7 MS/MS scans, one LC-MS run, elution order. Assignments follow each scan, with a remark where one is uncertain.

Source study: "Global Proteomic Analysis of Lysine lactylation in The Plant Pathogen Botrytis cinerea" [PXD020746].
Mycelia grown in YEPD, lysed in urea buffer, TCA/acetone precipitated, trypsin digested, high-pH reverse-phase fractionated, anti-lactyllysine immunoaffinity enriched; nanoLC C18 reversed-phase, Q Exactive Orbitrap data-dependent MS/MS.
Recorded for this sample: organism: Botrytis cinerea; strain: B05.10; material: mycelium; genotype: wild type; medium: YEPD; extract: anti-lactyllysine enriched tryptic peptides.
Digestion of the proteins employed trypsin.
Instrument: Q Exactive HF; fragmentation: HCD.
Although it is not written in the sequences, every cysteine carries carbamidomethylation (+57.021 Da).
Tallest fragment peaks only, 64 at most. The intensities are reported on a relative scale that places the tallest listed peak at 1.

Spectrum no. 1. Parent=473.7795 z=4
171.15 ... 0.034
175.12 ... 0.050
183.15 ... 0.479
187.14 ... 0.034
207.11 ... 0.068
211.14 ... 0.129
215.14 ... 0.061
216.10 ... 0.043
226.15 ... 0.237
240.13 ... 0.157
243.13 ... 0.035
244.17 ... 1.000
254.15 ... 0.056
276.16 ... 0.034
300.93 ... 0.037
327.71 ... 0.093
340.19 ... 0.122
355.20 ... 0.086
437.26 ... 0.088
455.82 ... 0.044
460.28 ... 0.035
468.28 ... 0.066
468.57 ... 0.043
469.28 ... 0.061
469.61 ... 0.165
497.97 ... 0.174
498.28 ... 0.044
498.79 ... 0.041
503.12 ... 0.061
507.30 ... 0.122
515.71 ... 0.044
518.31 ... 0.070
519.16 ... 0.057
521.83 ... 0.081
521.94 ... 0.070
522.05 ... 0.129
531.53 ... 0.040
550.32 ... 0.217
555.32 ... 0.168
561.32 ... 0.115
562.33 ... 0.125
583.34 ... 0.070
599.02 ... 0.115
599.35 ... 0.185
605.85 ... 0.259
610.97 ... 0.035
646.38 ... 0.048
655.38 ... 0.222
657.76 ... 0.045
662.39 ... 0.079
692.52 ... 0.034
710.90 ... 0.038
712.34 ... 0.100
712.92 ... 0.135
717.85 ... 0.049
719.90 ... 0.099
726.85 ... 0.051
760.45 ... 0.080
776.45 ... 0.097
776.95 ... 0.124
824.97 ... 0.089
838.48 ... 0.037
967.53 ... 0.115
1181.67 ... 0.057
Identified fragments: nothing assigned
Best match: unknown

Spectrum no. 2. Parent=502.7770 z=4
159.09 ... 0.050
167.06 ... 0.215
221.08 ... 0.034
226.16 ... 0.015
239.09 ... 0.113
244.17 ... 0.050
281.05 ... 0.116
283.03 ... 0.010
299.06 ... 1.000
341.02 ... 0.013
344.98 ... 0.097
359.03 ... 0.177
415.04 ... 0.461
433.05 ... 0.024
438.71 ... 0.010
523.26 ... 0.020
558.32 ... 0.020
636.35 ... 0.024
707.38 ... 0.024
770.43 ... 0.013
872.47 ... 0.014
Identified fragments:
immonium W 159.09
y2-H2O+ 226.16
y2+ 244.17
b6+ 523.26
y11++ 558.32
b7+ 636.35
b8+ 707.38
y15-NH3++ 770.43
Best match: SGAHVALAWGIAHGHSVIPK, 90%
Mass error: -0.7 ppm

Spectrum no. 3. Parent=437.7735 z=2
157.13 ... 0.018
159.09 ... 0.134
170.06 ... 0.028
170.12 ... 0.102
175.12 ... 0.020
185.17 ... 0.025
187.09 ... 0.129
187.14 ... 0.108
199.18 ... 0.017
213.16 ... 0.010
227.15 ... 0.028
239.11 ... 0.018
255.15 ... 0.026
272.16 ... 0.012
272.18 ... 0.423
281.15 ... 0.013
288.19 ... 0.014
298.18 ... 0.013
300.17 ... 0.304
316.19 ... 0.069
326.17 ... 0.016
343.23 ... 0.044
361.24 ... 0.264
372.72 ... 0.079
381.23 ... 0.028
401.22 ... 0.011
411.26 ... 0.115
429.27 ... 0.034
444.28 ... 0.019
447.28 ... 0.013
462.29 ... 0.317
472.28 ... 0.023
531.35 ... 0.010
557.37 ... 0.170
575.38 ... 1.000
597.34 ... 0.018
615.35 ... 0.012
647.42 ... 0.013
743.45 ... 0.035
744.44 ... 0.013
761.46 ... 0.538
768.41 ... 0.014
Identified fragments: nothing assigned
Best match: unidentified

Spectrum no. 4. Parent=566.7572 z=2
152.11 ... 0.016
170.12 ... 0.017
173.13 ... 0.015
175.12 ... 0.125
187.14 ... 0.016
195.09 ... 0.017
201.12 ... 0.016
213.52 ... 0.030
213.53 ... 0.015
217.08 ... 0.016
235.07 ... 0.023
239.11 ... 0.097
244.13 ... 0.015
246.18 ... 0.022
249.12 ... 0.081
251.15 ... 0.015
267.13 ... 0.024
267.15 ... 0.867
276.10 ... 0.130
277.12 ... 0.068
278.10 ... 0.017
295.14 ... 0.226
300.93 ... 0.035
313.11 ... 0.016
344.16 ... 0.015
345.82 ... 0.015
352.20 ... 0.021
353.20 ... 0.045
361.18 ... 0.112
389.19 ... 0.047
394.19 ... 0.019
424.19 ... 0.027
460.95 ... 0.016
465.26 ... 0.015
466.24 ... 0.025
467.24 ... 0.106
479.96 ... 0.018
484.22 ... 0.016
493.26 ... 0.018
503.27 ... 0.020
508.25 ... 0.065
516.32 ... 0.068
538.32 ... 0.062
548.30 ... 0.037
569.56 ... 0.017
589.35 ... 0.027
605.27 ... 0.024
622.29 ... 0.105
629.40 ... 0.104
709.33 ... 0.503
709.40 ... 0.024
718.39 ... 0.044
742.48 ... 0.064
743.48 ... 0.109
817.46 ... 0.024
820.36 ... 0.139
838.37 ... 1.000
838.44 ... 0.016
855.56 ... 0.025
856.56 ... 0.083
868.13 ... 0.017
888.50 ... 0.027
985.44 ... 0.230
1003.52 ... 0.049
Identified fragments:
y1+ 175.12
internal ES 217.08
internal FE-CO 249.12
a2+ 267.15
internal FE 277.12
b2+ 295.14
y3-NH3+ 344.16
y3+ 361.18
b3+ 424.19
y8-H2O++ 484.22
y4+ 508.25
y5-NH3+ 605.27
y5+ 622.29
y6+ 709.33
y7-H2O+ 820.36
y7+ 838.37
y8+ 985.44
Best match: FFESNFGER, 98%
Mass error: +1.2 ppm

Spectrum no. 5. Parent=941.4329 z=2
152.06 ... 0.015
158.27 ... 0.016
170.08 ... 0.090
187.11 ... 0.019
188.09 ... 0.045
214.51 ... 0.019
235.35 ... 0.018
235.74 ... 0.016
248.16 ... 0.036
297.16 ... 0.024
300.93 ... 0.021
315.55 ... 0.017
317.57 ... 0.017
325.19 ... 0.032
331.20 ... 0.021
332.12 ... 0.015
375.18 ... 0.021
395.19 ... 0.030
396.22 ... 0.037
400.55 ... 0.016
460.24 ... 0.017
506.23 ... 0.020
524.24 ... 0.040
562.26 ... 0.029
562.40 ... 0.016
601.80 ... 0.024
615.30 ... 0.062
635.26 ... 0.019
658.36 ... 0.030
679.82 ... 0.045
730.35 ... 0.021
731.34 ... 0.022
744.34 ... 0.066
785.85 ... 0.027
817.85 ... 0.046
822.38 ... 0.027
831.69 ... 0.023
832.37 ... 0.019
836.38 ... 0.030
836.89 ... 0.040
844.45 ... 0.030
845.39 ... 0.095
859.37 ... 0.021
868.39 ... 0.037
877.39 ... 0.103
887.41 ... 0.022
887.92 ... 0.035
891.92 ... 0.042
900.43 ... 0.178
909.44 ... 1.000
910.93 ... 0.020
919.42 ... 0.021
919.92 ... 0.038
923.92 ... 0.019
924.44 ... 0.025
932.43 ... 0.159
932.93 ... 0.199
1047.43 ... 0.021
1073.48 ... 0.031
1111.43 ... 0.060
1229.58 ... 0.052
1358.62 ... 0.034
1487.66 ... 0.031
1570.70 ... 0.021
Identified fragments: nothing assigned
Best match: no peptide assigned

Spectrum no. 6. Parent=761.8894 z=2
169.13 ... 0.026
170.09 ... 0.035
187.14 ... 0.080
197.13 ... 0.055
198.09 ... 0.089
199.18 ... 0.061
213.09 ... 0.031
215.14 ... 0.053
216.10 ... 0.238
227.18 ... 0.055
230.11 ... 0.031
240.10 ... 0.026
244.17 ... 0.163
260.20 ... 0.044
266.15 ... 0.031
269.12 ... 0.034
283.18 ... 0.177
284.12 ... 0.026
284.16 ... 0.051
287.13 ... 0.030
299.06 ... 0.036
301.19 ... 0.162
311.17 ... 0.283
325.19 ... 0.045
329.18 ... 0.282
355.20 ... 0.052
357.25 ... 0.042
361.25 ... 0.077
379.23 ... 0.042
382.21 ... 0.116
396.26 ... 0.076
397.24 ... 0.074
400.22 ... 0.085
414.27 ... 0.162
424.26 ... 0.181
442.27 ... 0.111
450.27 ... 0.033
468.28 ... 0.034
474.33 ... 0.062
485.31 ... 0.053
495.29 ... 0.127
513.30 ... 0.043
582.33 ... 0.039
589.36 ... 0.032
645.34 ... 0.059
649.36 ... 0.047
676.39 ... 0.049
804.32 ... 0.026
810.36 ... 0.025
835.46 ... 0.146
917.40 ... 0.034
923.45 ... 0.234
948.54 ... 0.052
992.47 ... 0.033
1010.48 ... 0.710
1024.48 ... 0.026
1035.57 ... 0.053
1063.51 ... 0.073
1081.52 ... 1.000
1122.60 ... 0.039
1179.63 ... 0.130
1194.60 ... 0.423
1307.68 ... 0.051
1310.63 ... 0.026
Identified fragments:
b3-H2O+ 198.09
internal LL-CO 199.18
b3+ 216.10
internal LL 227.18
y2+ 260.20
a4+ 301.19
b4-H2O+ 311.17
b4+ 329.18
y3+ 361.25
a5+ 414.27
b5-H2O+ 424.26
b5+ 442.27
y4+ 474.33
a6+ 485.31
b6-H2O+ 495.29
b6+ 513.30
b7-H2O+ 582.33
y5+ 589.36
y12-H2O++ 645.34
y6+ 676.39
y8+ 923.45
y9-H2O+ 992.47
y9+ 1010.48
y10-H2O+ 1063.51
y10+ 1081.52
y11+ 1194.60
y12+ 1307.68
Best match: GGTLLASCSSDLTIK, 99%
Mass error: -4.3 ppm
Apparently also in the isolation window: LTQGSSISVYELPK, 2+, precursor 761.41. Ions: b2+ 215.14, y2+ 244.17, y3+ 357.25, b4+ 400.22, y5+ 649.36, y7+ 835.46, y8+ 948.54, y9+ 1035.57, y10+ 1122.60, y11+ 1179.63

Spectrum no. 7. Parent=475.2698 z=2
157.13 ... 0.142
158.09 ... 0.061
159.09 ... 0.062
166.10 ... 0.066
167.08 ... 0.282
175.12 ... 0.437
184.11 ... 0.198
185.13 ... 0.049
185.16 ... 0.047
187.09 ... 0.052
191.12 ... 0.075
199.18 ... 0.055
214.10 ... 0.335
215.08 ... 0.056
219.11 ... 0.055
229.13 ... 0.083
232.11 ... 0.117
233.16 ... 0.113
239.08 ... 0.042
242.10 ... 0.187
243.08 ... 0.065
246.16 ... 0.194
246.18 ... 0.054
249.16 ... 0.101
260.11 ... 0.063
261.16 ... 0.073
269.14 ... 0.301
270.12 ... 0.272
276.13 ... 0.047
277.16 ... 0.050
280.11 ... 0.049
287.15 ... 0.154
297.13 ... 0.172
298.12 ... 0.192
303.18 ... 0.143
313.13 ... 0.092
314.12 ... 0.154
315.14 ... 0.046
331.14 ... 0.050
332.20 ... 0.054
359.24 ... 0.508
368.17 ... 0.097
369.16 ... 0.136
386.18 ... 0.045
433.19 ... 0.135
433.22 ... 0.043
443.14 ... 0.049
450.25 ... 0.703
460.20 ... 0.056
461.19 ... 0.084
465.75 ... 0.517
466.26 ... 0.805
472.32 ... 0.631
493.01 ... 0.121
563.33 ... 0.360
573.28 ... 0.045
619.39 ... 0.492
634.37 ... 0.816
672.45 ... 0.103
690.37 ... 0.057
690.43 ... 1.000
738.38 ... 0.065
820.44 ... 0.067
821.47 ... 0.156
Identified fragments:
internal IA-CO 157.13
y1-NH3+ 158.09
y1+ 175.12
internal IA 185.13
internal AF-CO 191.12
internal AF 219.11
y2-NH3+ 229.13
a2+ 232.11
internal FL-CO 233.16
b2-H2O+ 242.10
b2-NH3+ 243.08
y2+ 246.16
b2+ 260.11
internal FL 261.16
b3-H2O+ 313.13
b3-NH3+ 314.12
b3+ 331.14
internal AFL 332.20
y3+ 359.24
b4-H2O+ 460.20
b4-NH3+ 461.19
p-H2O++ 466.26
y4+ 472.32
b5-H2O+ 573.28
y5+ 619.39
y6+ 690.43
y7+ 821.47
Best match: QMAFLIAR, 99%
Mass error: +3.7 ppm